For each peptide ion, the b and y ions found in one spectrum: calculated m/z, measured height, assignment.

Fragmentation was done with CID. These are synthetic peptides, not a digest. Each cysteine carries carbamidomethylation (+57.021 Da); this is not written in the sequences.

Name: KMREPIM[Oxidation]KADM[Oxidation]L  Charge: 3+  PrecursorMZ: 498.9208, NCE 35
* 260.1427|4 b2
* 273.1469|25 b4^2+
* 279.1373|75 y2
* 297.1518|4 y5^2+
* 321.6732|5 b5^2+
* 370.6695|28 y6^2+
* 378.2153|74 b6^2+
* 394.1642|9 y3
* 416.2438|18 b3
* 427.2115|9 y7^2+
* 451.7330|24 b7^2+
* 475.7379|72 y8^2+
* 515.7805|10 b8^2+
* 540.2592|7 y9^2+
* 545.2864|45 b4
* 551.2990|22 b9^2+
* 593.2963|27 y5
* 608.8125|285 b10^2+
* 618.3098|175 y10^2+
* 682.3302|381 b11^2+
* 683.8300|999 y11^2+
* 740.3317|93 y6
* 755.4233|12 b6
* 853.4158|4 y7
* 902.4587|7 b7
* 950.4686|15 y8
* 1030.5536|1 b8
* 1079.5111|1 y9
* 1101.5907|1 b9
* 1235.6123|1 y10

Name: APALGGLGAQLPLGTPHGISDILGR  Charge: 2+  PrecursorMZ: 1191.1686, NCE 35
* 345.2245|6 y3
* 410.2398|14 b5
* 458.3085|91 y4
* 467.2613|19 b6
* 573.3355|19 y5
* 580.3453|51 b7
* 611.8306|22 y12^2+
* 660.3675|74 y6
* 668.3726|15 y13^2+
* 708.4039|52 b9
* 773.4410|72 y15^2+
* 773.4516|72 y7
* 776.4357|20 b17^2+
* 804.9465|15 b18^2+
* 830.4730|131 y8
* 836.4625|51 b10
* 837.4703|15 y16^2+
* 861.4885|21 b19^2+
* 901.4996|52 y18^2+
* 949.5466|218 b11
* 958.0416|52 y19^2+
* 962.5180|12 b21^2+
* 967.5320|55 y9
* 986.5524|57 y20^2+
* 1015.0631|44 y21^2+
* 1046.5994|46 b12
* 1064.5847|531 y10
* 1071.6051|114 y22^2+
* 1104.1128|16 b24^2+
* 1107.1237|91 y23^2+
* 1155.6500|70 y24^2+
* 1159.6833|159 b13
* 1165.6324|102 y11
* 1216.7048|18 b14
* 1222.6538|192 y12
* 1317.7526|89 b15
* 1335.7379|29 y13
* 1414.8053|137 b16
* 1432.7906|999 y14
* 1545.8748|229 y15
* 1551.8641|92 b17
* 1608.8856|9 b18
* 1673.9333|74 y16
* 1721.9697|99 b19
* 1744.9705|66 y17
* 1801.9919|128 y18
* 1809.0017|14 b20
* 1915.0759|14 y19
* 1924.0287|80 b21
* 1972.0974|11 y20

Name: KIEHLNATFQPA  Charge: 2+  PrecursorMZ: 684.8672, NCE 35
* 242.1863|4 b2
* 315.1663|36 y3
* 368.2110|2 b6^2+
* 371.2289|16 b3
* 403.7296|1 b7^2+
* 454.2534|16 b8^2+
* 462.2347|15 y4
* 508.2878|36 b4
* 527.7877|64 b9^2+
* 563.2824|38 y5
* 564.2776|8 y10^2+
* 591.8170|898 b10^2+
* 620.8196|12 y11^2+
* 621.3719|114 b5
* 634.3195|25 y6
* 640.3433|178 b11^2+
* 735.4148|46 b6
* 748.3624|41 y7
* 806.4519|118 b7
* 861.4465|20 y8
* 907.4996|94 b8
* 998.5054|36 y9
* 1054.5680|187 b9
* 1127.5480|20 y10
* 1182.6266|999 b10
* 1240.6321|11 y11

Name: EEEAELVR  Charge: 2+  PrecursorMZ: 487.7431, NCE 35
* 175.1190|399 y1
* 259.0925|37 b2
* 274.1874|537 y2
* 294.1792|1 y5^2+
* 358.7005|89 y6^2+
* 387.2714|999 y3
* 388.1351|196 b3
* 423.2218|54 y7^2+
* 459.1722|238 b4
* 516.3140|524 y4
* 587.3511|235 y5
* 588.2148|87 b5
* 701.2988|8 b6
* 716.3937|159 y6
* 800.3672|29 b7
* 845.4363|3 y7